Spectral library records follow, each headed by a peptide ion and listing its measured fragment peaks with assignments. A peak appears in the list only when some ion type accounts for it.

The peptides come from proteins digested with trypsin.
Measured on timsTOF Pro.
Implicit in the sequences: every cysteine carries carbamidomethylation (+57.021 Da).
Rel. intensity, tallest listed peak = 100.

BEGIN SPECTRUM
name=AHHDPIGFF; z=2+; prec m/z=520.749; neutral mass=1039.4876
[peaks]
#1 [313.150]=5 <y2>
#2 [328.148]=16 <b3-H2O>
#3 [346.160]=15 <b3>
#4 [390.151]=12 <internal HHD>
#5 [443.177]=12 <b4-H2O>
#6 [461.186]=100 <b4>
#7 [476.224]=5 <y8-H2O^2>
#8 [558.237]=6 <b5>
#9 [671.325]=12 <b6>
#10 [728.346]=25 <b7>
END SPECTRUM
Chance of being right: 0.98